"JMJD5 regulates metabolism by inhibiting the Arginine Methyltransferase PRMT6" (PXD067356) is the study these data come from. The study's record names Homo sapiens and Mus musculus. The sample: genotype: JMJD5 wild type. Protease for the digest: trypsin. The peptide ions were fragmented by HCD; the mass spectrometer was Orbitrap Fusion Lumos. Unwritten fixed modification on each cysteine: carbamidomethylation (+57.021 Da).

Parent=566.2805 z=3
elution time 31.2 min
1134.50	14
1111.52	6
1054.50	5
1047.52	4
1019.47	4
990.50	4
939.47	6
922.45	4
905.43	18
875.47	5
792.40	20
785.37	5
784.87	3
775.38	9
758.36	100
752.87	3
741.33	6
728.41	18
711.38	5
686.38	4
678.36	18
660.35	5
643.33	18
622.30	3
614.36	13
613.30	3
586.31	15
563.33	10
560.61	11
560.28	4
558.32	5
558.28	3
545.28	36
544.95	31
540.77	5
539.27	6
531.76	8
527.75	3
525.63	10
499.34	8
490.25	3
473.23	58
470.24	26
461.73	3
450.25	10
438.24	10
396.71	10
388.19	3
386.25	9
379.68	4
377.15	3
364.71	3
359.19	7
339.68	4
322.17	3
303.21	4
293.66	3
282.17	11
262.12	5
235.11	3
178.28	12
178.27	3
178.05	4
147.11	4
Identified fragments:
- 147.11: y1+
- 262.12: internal FN
- 282.17: y4++
- 293.66: b5++
- 303.21: y2+
- 322.17: b6++
- 339.68: y5++
- 359.19: b3+
- 364.71: y6-CH4SO++
- 377.15: internal DFN
- 379.68: b7++
- 386.25: y3-CH4SO+
- 388.19: y6-NH3++
- 396.71: y6++
- 438.24: y7-CH4SO++
- 450.25: y3+
- 461.73: y7-NH3++
- 470.24: y7++
- 473.23: b4+
- 499.34: y4-CH4SO+
- 527.75: y8++
- 544.95: p-CH4SO+++
- 545.28: p-CH4SO+++ isotope
- 558.32: a5+
- 560.28: p-H2O+++
- 560.61: p-NH3+++
- 563.33: y4+
- 586.31: b5+
- 614.36: y5-CH4SO+
- 643.33: b6+
- 660.35: y5-H2O+
- 678.36: y5+
- 728.41: y6-CH4SO+
- 741.33: b7-NH3+
- 758.36: b7+
- 775.38: y6-NH3+
- 792.40: y6+
- 875.47: y7-CH4SO+
- 905.43: b8+
- 922.45: y7-NH3+
- 939.47: y7+
- 990.50: y8-CH4SO+
- 1019.47: b9+
- 1047.52: y9-CH4SO+
- 1054.50: y8+
- 1111.52: y9+
- 1134.50: b10+
Candidates: {"RAMNLGDFNDIM(ox)RK": "99%"}
Monoisotopic mass: 1695.8185 Da
Mass error: +0.7 ppm
Share of listed intensity explained: 87%
Bonds covered: 11 of 13
Source protein: Trinucleotide repeat-containing gene 6B protein (TNRC6B, Q9UPQ9)
Protein's organism: Homo sapiens